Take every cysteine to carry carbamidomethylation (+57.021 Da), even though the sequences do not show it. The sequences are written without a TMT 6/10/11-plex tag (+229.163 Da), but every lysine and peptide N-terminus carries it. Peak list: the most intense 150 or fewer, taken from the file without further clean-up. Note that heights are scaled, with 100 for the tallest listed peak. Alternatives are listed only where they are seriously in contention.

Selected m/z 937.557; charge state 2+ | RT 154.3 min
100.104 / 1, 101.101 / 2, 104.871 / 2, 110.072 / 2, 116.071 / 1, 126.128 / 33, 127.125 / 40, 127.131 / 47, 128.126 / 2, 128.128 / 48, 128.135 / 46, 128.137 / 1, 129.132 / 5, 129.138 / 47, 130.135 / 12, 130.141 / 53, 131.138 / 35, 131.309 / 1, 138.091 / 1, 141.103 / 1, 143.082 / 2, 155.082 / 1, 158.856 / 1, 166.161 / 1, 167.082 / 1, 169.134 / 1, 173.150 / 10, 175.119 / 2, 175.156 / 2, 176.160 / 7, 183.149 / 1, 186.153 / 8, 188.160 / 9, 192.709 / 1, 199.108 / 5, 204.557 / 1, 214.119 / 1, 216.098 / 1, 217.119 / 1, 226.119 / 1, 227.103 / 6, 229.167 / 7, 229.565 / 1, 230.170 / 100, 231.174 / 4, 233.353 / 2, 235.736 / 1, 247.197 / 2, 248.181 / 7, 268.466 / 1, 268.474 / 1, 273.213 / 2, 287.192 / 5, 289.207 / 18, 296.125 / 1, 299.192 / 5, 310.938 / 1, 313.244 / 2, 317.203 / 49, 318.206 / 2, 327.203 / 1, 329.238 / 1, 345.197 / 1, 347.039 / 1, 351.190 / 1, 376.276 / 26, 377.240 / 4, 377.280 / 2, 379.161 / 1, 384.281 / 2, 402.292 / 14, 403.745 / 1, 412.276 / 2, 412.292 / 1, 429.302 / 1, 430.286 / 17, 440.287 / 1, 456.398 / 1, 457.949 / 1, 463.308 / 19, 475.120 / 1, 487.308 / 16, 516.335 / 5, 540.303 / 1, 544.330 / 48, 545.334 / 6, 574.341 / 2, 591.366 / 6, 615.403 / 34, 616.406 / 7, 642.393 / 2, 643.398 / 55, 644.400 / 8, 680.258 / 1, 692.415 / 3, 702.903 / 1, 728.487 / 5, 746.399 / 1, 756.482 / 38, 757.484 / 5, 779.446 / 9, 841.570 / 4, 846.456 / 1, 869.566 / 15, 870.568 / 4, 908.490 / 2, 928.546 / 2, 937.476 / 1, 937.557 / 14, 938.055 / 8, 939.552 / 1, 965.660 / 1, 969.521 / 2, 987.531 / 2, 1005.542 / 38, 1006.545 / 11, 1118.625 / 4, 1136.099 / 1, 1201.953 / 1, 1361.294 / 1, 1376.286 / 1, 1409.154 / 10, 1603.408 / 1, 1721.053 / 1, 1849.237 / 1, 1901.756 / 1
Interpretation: SIGGVLLPESTQSK
Confidence in the match: very strong, 99%
Also possible: -
PTMs: only the fixed ones | Molecular formula: C77[13C]8H146N18[15N]2O26 | Explained intensity: 87% | Backbone bonds with an ion: 13 of 13 | Stretches of unproven order: none
Interpreted peaks: 126.128 is reporter ion; 127.125 is reporter ion; 127.131 is reporter ion; 128.126 is reporter ion; 128.128 is reporter ion; 128.135 is reporter ion; 128.137 is reporter ion; 129.132 is reporter ion; 129.138 is reporter ion; 130.135 is reporter ion; 130.141 is reporter ion; 131.138 is reporter ion; 199.108 is internal PE-CO; 214.119 is internal GGV; 216.098 is internal QS; 227.103 is internal PE; 230.170 is cleaved tag; 231.174 is cleaved tag+i; 289.207 is a1; 317.203 is b1; 318.206 is b1+i; 327.203 is internal IGGV; 376.276 is y1; 377.280 is y1+i; 402.292 is a2; 412.276 is b2-H2O; 430.286 is b2; 463.308 is y2; 487.308 is b3; 516.335 is a4; 544.330 is b4; 545.334 is b4+i; 574.341 is y3-NH3; 591.366 is y3; 615.403 is a5; 616.406 is a5+i; 643.398 is b5; 644.400 is b5+i; 692.415 is y4; 728.487 is a6; 756.482 is b6; 757.484 is b6+i; 779.446 is y5; 841.570 is a7; 869.566 is b7; 870.568 is b7+i; 908.490 is y6; 928.546 is precursor-H2O²⁺; 937.557 is precursor²⁺; 938.055 is precursor²⁺+i; 987.531 is y7-H2O; 1005.542 is y7; 1006.545 is y7+i; 1118.625 is y8

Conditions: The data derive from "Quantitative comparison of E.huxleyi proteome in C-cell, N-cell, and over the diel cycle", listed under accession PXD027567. Sample species: Emiliania huxleyi. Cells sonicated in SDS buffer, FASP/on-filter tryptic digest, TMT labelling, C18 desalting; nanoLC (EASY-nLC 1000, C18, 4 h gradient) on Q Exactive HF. The digestion used trypsin. Mass spectrometer: Q Exactive HF. Fragmentation method: HCD.